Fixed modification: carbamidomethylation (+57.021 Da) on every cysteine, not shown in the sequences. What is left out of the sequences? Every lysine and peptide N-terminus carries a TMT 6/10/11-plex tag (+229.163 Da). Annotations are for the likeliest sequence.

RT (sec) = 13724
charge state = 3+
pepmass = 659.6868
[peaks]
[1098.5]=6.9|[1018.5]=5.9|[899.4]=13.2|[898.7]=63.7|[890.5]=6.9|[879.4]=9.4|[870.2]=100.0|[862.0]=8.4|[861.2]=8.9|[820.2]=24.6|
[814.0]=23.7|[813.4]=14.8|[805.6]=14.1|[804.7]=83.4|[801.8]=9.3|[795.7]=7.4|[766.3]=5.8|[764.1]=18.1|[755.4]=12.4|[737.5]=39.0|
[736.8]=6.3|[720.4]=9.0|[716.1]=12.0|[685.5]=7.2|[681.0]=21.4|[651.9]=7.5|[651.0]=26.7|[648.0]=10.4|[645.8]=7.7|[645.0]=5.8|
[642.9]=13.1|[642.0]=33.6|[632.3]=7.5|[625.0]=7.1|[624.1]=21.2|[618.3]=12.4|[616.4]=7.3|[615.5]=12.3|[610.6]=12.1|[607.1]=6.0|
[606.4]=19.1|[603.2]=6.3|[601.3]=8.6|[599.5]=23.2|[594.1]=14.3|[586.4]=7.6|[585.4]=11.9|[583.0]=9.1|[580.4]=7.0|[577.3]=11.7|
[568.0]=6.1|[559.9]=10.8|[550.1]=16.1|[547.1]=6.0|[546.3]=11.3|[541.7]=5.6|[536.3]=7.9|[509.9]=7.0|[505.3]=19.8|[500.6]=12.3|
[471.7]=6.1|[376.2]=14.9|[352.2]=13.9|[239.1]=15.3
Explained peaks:
m/z 870.2: b15++
m/z 804.7: b14-H2O++
m/z 898.7: b16++
m/z 606.4: b10++
m/z 764.1: b13++
m/z 550.1: b9++
m/z 239.1: y2
m/z 813.4: b14++
m/z 352.2: y3
m/z 500.6: b8++
m/z 879.4: y8
m/z 720.4: b12++
m/z 861.2: b15-H2O++
m/z 685.5: b5
m/z 1098.5: b9
m/z 1018.5: y10-NH3
m/z 766.3: y7
Putative peptide: LGDAVEQGVINNSVLGY
Conf.: 90%
Elemental formula: C84[13C]4H142N21[15N]O29 | Monoisotopic mass: 1976.0418 Da | Error: -1.6 ppm | Matched intensity: 41% | Bonds covered: 9 of 16 | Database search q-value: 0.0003 | Source protein: Glycine--tRNA ligase (Gars1, Q5I0G4) | Location: 381-397 | Organism: Rattus norvegicus | Observed mass: 1976.039 Da | Termini: one end was not made by the enzyme

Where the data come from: Sampled organism(s): Rattus norvegicus. Cleaved with trypsin. The peptide ions were fragmented by CID; the mass spectrometer was Orbitrap Fusion Lumos. Fragment tolerance: 0.5 m/z.